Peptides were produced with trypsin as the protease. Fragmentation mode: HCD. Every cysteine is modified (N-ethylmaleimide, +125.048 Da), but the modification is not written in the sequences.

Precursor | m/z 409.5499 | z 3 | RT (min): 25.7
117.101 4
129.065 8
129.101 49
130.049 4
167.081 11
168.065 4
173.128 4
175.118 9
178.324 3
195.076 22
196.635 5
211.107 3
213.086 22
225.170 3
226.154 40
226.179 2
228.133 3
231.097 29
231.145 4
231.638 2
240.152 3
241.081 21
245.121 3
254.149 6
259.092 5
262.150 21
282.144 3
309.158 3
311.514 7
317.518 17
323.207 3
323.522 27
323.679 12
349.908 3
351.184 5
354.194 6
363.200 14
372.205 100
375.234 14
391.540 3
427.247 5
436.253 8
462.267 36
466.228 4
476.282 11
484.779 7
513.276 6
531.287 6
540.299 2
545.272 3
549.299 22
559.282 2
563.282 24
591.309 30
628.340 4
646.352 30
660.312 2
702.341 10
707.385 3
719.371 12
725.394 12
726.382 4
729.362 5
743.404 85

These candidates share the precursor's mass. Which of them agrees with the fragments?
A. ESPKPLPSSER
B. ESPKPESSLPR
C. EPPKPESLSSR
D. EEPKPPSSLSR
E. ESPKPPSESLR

D - EEPKPPSSLSR.

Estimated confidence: firm, 99%
Peaks accounted for:
372.205: y(7) 2+
743.404: y(7)
226.154: int PK
462.267: y(4)
646.352: y(6)
231.097: a(2)
323.522: y(9) 3+
563.282: b(5)-H2O
549.299: y(5)
262.150: y(2)
241.081: b(2)-H2O
375.234: y(3)
363.200: y(7)-H2O 2+
323.679: y(6) 2+
725.394: y(7)-H2O
175.118: y(1)
436.253: y(8) 2+
484.779: y(9) 2+
531.287: y(5)-H2O
259.092: b(2)
427.247: y(8)-H2O 2+
466.228: b(4)-H2O
726.382: y(7)-NH3
628.340: y(6)-H2O
323.207: int PKP
282.144: b(5)-H2O 2+
245.121: y(2)-NH3
540.299: y(10)-H2O 2+
231.638: y(4) 2+